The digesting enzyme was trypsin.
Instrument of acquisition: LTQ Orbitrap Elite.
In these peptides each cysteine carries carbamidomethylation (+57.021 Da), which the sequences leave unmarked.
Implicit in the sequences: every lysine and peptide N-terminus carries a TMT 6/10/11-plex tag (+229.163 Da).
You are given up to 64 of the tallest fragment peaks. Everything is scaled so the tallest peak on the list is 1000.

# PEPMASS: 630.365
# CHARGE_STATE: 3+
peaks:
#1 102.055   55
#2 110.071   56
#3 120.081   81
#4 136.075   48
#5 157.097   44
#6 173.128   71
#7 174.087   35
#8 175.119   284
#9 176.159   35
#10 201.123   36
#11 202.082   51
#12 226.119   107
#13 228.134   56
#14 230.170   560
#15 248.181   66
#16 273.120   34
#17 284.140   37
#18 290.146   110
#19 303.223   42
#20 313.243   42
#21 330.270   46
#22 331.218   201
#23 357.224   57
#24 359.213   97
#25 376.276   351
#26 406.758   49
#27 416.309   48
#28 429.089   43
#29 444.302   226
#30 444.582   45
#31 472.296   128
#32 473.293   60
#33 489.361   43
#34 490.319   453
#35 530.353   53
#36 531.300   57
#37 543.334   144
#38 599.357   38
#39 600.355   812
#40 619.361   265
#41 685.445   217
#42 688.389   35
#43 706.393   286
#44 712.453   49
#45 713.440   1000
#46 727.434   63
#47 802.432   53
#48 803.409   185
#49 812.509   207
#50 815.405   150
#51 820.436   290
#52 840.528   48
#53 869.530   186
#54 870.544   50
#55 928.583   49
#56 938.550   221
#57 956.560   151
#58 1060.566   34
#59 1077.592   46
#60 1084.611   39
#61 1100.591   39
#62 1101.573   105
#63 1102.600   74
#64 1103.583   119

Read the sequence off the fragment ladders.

Taking the precursor at m/z 630.365 with its charge of 3+, we get a neutral mass of 1888.073 Da.

We read the y series from the C-terminus, starting from water plus a proton (19.018):
y1 376.276: +357.258 = K(+229.16)
y2 490.319: +114.043 = N
y3 619.361: +129.042 = E
y4 706.393: +87.032 = S
y5 820.436: +114.043 = N
Delta (MH+ - last y): 1068.64 = an open gap

Series: b; read from: N-terminus; start: a proton (1.007):
b1 359.213: +358.206 = E with the terminal +229.16
b2 472.296: +113.083 = L/I
b3 543.334: +71.038 = A
b4 600.355: +57.021 = G
b5 713.440: +113.085 = L/I
b6 812.509: +99.069 = V
b7 869.530: +57.021 = G
b8 956.560: +87.030 = S

b 956.560 plus y 820.436 differs from the neutral mass plus two protons by 113.09 = L/I

The matched peptide reads ELAGIVGSLNSENK and has a calculated mass of 1888.067 Da. Note that the steps do not separate L from I.

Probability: 99%
Annotated peaks: {"y1": 376.276, "y2": 490.319, "y3": 619.361, "y4": 706.393, "y5": 820.436, "b1": 359.213, "b2": 472.296, "b3": 543.334, "b4": 600.355, "b5": 713.440, "b6": 812.509, "b7": 869.530, "b8": 956.560, "y2-NH3": 473.293, "y4-H2O": 688.389, "y5-H2O": 802.432, "y5-NH3": 803.409, "b8-H2O": 938.550, "a1": 331.218, "a2": 444.302, "a5": 685.445, "int(VG)": 157.097, "int(SL-CO)": 173.128, "int(NS-CO)": 174.087, "int(SL)": 201.123, "int(NS)": 202.082, "int(LN)": 228.134, "immonium E": 102.055, "cleaved tag": 230.170}